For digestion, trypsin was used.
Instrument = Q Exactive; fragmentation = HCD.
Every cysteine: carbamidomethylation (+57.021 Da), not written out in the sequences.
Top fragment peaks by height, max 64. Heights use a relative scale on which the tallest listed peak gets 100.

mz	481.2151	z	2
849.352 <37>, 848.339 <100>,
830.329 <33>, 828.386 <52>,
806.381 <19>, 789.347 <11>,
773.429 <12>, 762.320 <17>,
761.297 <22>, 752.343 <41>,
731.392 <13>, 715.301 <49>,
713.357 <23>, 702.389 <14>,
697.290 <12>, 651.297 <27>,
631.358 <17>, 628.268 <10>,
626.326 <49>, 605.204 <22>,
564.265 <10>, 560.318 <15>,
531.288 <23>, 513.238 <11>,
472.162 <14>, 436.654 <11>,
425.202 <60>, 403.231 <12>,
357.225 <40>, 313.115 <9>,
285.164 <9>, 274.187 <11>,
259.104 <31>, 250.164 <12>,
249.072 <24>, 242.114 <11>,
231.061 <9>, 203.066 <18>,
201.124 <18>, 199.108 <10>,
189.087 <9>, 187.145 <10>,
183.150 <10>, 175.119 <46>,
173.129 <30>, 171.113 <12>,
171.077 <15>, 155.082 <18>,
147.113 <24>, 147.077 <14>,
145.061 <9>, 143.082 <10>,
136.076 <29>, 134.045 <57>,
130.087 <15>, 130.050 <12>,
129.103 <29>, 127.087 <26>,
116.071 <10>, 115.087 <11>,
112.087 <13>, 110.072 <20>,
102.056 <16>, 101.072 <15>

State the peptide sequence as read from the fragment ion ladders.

The precursor at m/z 481.2151 with charge 2+ has a neutral mass of 960.416 Da.

y ladder from the C-terminus, baseline water + proton = 19.018:
y1 134.045: +115.027 = D
y2 249.072: +115.027 = D
y? 605.204: +356.132 = a gap (residues unknown)
y? 848.339: +243.135 = a gap that could be D + K, or R + S
How far from the last y ion to MH+? 113.08 = L/I

b ions: N-terminus first, starting mass one proton (1.007):
b2 201.124: +200.117 = a gap that could be L/I + S, or T + V
b3 357.225: +156.101 = R
b? 626.326: +269.101 = a gap (residues unknown)
b? 713.357: +87.031 = S
b? 828.386: +115.029 = D
Beyond the last b ion, up to the whole peptide (MH+, less water): 115.03 = D

From b 201.124, y 848.339 and the neutral mass: 87.03 = S

What the steps support is LSR<269.101>SDD; they leave the rest open. L stands for leucine or isoleucine, which have the same mass.

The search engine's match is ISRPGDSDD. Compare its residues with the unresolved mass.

PGD accounts for the 269.101 gap (calc. 269.101).
Its calculated mass is 960.415 Da, and the precursor gives 960.416.

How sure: 0.99
Annotated peaks: 134.05 y_1, 249.07 y_2, 605.20 y_6, 848.34 y_8, 201.12 b_2, 357.23 b_3, 626.33 b_6, 713.36 b_7, 828.39 b_8, 231.06 y_2-H2O, 830.33 y_8-H2O, 173.13 a_2, 112.09 imm. R-NH3